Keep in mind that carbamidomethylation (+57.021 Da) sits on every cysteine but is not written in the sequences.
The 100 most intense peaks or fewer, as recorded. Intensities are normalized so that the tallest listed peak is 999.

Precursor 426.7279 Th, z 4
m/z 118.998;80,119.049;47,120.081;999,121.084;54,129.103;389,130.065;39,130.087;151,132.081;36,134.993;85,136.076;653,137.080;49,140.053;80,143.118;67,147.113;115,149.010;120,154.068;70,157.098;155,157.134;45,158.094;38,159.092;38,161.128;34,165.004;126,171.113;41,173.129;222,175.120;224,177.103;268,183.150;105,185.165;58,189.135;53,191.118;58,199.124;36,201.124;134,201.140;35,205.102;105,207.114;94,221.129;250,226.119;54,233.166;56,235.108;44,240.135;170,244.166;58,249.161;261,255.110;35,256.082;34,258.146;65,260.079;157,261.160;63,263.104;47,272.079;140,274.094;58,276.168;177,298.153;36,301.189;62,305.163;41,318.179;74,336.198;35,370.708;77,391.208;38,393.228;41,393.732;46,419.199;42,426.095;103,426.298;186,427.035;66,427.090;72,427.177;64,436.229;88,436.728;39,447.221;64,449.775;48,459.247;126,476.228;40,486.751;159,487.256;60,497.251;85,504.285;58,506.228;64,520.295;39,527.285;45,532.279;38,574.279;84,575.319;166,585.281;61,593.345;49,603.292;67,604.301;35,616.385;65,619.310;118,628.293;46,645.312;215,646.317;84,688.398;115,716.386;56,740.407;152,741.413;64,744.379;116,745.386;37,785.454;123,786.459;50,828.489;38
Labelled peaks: 120.081 is Imm-F, 121.084 is Imm-F+i, 129.103 is y1-H2O, 130.087 is y1-NH3, 147.113 is y1, 226.119 is b2-H2O, 244.166 is y2, 301.189 is y3, 370.708 is y7²⁺, 436.229 is y8²⁺, 436.728 is y8²⁺+i, 486.751 is y9²⁺, 487.256 is y9²⁺+i, 504.285 is int KFDL, 506.228 is b4, 527.285 is y5, 619.310 is b5, 740.407 is y7, 741.413 is y7+i
First choice: DKFDLLTMGRPEGPK - 99%
Modifications: none; Error: +6.6 ppm; Share of listed intensity explained: 27%; Precursor neutral mass: 1702.882 Da; Order not shown by the fragments: D1-D4, G9-R10, P11-E12

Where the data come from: Species in the dataset: Candidatus Kuenenia stuttgartensis and Candidatus Brocadia sapporoensis. Recorded for this sample: material: enrichment culture biomass. The proteins were cleaved with trypsin. Note that the data were acquired on Q Exactive with HCD fragmentation.